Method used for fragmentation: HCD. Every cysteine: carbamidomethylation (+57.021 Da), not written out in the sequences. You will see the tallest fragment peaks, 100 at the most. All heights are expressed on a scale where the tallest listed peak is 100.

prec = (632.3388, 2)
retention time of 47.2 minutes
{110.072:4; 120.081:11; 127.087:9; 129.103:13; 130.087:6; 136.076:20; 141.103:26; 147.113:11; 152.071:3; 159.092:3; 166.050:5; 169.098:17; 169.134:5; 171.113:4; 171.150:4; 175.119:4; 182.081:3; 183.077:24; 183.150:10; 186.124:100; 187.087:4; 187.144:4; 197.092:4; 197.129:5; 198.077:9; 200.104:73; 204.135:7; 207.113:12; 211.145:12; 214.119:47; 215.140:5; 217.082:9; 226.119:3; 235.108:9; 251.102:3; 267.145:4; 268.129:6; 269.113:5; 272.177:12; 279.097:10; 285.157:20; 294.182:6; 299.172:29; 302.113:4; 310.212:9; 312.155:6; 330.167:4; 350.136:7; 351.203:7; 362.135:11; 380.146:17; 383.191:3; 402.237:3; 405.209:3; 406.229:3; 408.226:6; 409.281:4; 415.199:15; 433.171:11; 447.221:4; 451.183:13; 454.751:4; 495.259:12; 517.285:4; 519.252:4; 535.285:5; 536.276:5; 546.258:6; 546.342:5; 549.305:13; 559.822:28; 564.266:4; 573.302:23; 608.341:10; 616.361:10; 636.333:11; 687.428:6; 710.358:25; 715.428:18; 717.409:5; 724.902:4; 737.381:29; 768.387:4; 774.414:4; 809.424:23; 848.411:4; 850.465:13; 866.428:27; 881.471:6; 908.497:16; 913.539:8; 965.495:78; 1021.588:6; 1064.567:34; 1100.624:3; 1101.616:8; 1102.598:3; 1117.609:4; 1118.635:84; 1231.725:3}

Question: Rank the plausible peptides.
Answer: AQVVEELSNFK
Match confidence: probable, 90%

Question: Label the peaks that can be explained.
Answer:
imm(F): 120.081
y1-H2O: 129.103
y1-NH3: 130.087
y1: 147.113
b2-NH3: 183.077
b2: 200.104
y2: 294.182
b3: 299.172
int ELS-H2O: 312.155
int ELS: 330.167
y3: 408.226
y4: 495.259
y5: 608.341
y6: 737.381
y7-H2O: 848.411
y7: 866.428
y8: 965.495
y9: 1064.567